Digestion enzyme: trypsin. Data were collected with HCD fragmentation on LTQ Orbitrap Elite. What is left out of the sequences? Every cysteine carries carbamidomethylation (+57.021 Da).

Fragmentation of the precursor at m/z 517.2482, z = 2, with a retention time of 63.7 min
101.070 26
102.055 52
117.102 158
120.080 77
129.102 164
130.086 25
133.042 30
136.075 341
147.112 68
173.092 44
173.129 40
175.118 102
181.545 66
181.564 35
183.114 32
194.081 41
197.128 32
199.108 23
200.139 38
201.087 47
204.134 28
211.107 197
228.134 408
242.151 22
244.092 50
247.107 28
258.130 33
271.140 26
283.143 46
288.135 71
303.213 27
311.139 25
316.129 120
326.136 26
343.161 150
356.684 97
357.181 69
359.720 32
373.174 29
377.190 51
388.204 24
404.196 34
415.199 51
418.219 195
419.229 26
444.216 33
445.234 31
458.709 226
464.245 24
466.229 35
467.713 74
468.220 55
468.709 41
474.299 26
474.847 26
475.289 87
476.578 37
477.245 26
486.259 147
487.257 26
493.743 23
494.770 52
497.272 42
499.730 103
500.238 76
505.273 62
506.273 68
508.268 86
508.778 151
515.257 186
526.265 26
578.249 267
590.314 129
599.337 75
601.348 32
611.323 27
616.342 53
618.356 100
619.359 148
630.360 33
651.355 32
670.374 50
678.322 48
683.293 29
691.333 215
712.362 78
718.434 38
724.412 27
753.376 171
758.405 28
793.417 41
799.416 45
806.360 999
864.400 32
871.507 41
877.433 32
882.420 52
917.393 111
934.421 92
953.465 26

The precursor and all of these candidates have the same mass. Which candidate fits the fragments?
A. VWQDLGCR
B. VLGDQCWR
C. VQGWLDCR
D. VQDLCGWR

D
How many b and y ions match? 3 for A, 3 for B, 5 for C and 9 for D.

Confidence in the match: 0.99
Peak labels:
| m/z | ion |
|---|---|
| 101.070 | Imm-Q |
| 133.042 | Imm-C(cam) |
| 175.118 | y1 |
| 200.139 | a2 |
| 211.107 | b2-NH3 |
| 228.134 | b2 |
| 326.136 | b3-NH3 |
| 343.161 | b3 |
| 418.219 | y3 |
| 458.709 | y7-H2O^2 |
| 467.713 | y7^2 |
| 578.249 | y4 |
| 691.333 | y5 |
| 806.360 | y6 |
| 917.393 | y7-NH3 |
| 934.421 | y7 |